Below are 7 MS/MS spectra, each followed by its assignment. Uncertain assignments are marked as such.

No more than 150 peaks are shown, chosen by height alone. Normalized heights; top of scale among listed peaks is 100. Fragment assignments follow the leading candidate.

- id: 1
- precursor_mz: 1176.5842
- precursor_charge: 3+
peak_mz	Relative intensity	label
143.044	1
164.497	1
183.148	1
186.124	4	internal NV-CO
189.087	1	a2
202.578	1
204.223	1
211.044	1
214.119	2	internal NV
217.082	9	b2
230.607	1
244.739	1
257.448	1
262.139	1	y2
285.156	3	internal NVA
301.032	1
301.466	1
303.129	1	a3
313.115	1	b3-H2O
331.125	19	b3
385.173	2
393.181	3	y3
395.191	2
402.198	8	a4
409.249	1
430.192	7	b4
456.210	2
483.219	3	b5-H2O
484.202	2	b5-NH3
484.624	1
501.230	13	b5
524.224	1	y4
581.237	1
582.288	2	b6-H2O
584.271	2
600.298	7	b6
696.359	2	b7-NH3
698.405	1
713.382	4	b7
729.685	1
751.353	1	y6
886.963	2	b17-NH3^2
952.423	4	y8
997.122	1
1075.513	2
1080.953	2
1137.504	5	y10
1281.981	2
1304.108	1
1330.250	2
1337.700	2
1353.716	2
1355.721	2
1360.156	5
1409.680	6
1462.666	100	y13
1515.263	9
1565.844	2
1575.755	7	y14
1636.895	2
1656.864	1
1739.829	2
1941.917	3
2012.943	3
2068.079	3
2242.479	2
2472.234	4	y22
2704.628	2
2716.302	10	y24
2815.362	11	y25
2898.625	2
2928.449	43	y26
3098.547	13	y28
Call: SENVAVLVDEPLIHATTYIPLDNANSNLMMDK
Match confidence: confident, 99%
Molecular formula: C153H247N39O52S2 | Precursor error: -0.5 ppm | Bonds covered: 16 of 31 | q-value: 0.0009 | Measured neutral mass: 3526.731 Da

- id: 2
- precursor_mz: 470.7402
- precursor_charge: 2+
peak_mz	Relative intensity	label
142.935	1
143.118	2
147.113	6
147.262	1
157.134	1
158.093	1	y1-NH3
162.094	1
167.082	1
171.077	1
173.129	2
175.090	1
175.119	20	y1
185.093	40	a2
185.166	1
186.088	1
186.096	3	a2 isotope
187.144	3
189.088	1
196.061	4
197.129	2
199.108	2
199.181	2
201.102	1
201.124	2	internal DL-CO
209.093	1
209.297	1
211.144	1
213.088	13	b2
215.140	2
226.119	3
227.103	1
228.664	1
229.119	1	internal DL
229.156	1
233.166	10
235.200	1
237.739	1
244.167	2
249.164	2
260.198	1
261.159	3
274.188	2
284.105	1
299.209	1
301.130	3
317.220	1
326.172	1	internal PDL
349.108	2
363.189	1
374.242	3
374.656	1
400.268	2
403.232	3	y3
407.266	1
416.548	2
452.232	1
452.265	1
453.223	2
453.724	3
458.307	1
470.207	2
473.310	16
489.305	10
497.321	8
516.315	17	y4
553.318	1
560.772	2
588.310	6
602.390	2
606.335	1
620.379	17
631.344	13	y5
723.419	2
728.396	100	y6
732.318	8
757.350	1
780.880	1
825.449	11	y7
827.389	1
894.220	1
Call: DPPDLLDR
Match confidence: confident, 99%
Molecular formula: C40H65N11O15 | Precursor error: -0.3 ppm | Bonds covered: 6 of 7 | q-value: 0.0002 | Measured neutral mass: 939.466 Da

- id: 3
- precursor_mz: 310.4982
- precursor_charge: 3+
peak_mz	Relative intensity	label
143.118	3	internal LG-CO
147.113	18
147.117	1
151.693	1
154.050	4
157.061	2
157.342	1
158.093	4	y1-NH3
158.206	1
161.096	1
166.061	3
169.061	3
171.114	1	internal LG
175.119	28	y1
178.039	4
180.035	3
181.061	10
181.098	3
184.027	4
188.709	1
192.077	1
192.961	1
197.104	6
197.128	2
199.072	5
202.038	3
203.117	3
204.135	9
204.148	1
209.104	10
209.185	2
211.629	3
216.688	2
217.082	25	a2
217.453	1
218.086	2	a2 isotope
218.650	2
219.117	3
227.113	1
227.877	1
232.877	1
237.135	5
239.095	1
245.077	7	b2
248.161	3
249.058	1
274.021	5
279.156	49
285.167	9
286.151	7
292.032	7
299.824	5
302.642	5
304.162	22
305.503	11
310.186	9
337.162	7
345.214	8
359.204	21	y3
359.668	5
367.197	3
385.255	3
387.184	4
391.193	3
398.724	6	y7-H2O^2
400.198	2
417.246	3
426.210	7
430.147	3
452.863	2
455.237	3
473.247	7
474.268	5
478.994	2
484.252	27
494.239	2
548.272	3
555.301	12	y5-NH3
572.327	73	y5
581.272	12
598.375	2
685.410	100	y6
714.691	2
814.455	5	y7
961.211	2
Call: DELGRPSR
Match confidence: confident, 98%
Molecular formula: C37H64N14O14 | Precursor error: +0.1 ppm | Bonds covered: 5 of 7 | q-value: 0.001 | Measured neutral mass: 928.473 Da

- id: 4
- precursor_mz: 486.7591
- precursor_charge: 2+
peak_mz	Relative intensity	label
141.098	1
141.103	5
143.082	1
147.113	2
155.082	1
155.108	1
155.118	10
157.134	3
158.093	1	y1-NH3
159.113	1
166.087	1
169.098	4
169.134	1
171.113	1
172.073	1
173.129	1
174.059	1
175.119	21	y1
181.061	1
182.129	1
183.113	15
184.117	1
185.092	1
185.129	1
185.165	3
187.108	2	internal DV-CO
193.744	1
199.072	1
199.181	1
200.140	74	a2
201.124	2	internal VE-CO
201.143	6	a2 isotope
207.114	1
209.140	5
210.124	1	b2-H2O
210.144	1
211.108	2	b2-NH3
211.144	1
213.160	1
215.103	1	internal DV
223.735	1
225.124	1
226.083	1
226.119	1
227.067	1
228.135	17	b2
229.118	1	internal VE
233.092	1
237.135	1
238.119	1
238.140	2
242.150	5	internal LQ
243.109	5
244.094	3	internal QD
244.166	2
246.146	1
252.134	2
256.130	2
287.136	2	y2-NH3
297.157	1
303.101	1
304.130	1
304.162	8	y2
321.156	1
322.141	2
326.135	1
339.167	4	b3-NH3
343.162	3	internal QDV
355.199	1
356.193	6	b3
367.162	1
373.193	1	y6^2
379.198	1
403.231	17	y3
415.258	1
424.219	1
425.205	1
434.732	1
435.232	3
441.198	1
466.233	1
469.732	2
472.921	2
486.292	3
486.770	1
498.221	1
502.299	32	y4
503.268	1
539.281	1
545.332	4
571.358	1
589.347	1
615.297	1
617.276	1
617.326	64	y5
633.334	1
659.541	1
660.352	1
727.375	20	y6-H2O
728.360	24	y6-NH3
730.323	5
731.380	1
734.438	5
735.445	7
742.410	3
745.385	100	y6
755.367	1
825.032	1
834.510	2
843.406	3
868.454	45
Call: NLQDVVER
Match confidence: confident, 99%
Molecular formula: C40H69N13O15 | Precursor error: +0.0 ppm | Bonds covered: 6 of 7 | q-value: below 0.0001 | Measured neutral mass: 971.504 Da

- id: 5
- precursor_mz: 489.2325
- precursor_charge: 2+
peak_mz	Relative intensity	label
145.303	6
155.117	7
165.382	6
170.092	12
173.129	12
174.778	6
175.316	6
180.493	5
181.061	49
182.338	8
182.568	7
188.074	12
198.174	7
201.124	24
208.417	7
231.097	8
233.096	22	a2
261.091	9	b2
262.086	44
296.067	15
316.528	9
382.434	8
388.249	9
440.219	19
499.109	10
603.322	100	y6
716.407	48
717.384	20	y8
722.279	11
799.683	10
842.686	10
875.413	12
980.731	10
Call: (+42.01)-M(+15.99)AGGRGASGR
Match confidence: tentative, 60%
Measured neutral mass: 976.450 Da

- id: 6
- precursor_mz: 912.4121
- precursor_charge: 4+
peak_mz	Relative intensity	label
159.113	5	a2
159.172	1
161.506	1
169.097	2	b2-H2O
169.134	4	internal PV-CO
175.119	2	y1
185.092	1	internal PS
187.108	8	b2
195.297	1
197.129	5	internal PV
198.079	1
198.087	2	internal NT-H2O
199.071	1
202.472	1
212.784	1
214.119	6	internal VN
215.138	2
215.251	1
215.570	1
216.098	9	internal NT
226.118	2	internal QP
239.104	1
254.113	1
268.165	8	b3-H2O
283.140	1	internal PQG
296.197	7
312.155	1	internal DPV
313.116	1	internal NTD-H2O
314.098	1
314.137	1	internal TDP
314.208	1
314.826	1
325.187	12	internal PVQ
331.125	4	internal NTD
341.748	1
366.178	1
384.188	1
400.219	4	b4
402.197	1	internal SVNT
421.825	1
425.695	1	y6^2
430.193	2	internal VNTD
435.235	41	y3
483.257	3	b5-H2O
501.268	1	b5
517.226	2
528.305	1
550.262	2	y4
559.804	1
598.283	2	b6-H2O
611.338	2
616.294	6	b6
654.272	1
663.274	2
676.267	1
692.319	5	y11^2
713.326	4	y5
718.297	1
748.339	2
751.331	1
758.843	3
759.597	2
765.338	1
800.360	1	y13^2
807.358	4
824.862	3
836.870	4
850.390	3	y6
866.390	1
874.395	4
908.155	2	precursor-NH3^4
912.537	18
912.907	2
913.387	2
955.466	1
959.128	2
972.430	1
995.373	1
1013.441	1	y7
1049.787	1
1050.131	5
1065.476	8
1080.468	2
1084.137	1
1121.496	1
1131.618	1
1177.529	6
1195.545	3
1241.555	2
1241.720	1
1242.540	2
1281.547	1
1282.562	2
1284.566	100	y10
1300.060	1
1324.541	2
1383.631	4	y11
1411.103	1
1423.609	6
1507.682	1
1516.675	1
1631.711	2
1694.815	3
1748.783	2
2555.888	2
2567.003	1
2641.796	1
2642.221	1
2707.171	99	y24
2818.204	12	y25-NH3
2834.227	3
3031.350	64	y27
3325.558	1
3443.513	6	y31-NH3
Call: VSVNTDPVQPQGSSHGNDDLSEVPSSYHYDPYR
Match confidence: fairly confident, 90%
Molecular formula: C156H228N44O58 | Precursor error: -1.4 ppm | Bonds covered: 14 of 32 | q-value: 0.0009 | Measured neutral mass: 3645.619 Da

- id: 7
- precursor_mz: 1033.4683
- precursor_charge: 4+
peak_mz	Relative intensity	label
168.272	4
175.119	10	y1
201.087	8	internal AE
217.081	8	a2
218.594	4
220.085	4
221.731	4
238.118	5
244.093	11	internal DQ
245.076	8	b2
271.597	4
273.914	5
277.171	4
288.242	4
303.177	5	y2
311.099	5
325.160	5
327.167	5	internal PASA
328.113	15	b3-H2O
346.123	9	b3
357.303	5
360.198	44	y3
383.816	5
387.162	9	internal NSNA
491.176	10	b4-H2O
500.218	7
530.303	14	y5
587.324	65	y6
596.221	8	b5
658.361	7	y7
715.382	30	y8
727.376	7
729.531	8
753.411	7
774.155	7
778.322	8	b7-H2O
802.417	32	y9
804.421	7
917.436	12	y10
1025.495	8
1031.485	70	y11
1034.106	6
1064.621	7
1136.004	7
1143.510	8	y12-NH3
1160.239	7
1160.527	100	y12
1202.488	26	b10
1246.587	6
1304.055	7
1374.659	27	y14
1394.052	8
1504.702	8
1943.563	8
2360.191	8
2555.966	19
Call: DETYSSIDQYPASALALESNSNAEAETLENDSGAGGLGQR
Match confidence: fairly confident, 90%
Molecular formula: C170H264N48O72 | Precursor error: -0.8 ppm | Bonds covered: 16 of 39 | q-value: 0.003 | Measured neutral mass: 4129.844 Da

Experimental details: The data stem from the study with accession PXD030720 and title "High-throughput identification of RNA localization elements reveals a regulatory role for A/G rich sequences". The analysed material came from Mus musculus. The study identifies RNA sequence elements in mouse 3′ UTRs that direct transcripts to neurites, using a massively parallel reporter assay in neuronal cell lines. Proteins binding the identified localization elements were found by pull-down with desthiobiotinylated RNA probes from lysates of differentiated CAD or N2a cells, followed by LC-MS/MS. Peptides were generated by digestion with trypsin. Instrument for these spectra: Q Exactive HF. These are deconvoluted peaks, so an ion of higher charge, the precursor included, can appear at its 1+ m/z.